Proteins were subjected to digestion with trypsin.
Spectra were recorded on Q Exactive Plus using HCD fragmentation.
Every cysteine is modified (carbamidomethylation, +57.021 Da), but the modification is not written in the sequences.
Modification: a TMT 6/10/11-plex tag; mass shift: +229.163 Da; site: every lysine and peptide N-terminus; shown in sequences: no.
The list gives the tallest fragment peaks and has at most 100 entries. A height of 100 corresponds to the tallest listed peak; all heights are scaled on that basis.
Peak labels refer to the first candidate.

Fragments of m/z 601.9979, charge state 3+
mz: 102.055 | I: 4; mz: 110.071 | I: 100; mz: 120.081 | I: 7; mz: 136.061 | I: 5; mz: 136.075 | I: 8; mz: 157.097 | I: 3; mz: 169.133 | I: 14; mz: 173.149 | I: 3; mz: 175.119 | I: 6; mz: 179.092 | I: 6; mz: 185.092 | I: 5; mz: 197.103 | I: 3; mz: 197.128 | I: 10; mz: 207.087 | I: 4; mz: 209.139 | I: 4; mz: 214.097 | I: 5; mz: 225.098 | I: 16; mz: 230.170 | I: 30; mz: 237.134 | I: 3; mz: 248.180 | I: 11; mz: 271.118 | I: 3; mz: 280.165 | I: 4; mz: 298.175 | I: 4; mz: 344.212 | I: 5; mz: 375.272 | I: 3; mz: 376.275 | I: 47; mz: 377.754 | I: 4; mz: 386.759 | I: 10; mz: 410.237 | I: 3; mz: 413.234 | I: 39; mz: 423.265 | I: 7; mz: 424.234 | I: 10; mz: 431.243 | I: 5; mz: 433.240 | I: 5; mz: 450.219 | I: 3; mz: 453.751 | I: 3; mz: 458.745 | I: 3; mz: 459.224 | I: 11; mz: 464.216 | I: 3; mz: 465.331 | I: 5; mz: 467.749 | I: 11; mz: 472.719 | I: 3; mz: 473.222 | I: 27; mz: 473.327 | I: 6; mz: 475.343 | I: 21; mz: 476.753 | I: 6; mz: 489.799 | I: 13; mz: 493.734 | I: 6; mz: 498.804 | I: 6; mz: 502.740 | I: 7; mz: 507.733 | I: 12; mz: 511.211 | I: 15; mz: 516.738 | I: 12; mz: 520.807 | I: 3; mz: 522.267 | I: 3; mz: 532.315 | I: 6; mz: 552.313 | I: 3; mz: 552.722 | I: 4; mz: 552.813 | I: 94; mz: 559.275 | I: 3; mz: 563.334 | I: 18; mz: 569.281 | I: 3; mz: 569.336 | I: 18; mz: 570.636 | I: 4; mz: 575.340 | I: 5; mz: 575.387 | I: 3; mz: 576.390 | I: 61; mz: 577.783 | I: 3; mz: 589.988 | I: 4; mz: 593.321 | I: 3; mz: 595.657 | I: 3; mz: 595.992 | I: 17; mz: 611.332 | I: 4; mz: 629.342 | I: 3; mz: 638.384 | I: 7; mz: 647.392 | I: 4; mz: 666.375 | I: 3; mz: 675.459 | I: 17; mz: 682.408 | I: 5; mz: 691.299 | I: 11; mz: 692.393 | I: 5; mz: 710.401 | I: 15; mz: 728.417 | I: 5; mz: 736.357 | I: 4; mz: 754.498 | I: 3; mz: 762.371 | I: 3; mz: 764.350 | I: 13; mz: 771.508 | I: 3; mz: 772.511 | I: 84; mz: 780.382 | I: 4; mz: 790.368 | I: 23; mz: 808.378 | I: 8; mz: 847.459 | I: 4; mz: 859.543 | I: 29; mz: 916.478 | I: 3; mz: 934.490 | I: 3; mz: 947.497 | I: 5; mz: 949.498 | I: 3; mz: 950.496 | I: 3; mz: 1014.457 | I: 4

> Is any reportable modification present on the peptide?
Yes, phosphorylation on S2.

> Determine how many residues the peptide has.
12 residues long.

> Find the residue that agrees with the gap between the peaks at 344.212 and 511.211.
A difference of 166.999 is observed; it matches serine (S) with phosphorylation, residue mass 166.998.

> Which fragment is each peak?
110.071 imm H
157.097 internal-SP-CO
169.133 internal-PV-CO
185.092 internal-SP
197.103 internal-HS-CO
197.128 internal-PV
207.087 internal-HS-H2O
209.139 internal-VH-CO
225.098 internal-HS
230.170 intact tag
237.134 internal-VH
280.165 internal-PTV-H2O
298.175 internal-PTV
344.212 b1
376.275 y1
377.754 y5-H2O++
386.759 y5++
413.234 b2-H3PO4
424.234 b6-H3PO4++
464.216 b6-H2O++
467.749 b7-H3PO4++
473.222 b6++
475.343 y2
489.799 y7-H2O++
498.804 y7++
507.733 b7-H2O++
511.211 b2
516.738 b7++
522.267 internal-PTVHS
569.336 parent-H3PO4+++
576.390 y3
595.992 parent-H2O+++
611.332 b4-H3PO4
638.384 y10-H2O++
647.392 y10++
675.459 y4
691.299 b4-H2O
710.401 b5-H3PO4
754.498 y5-H2O
772.511 y5
780.382 a5
790.368 b5-H2O
808.378 b5
847.459 b6-H3PO4
859.543 y6
934.490 b7-H3PO4
1014.457 b7-H2O

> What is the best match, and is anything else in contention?
NS[Phospho]PTVHSPVTVK (0.99)

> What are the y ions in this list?
y1, y2, y3, y4, y5, y6, y7 and y10.

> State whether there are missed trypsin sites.
Zero.

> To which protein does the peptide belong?
Nuclear envelope pore membrane protein POM 121 (pom121, F1R543), residues 232 to 243.

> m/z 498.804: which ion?
The ion at m/z 498.804 is y7++, corresponding to the last 7 residues (HSPVTVK), charge 2+.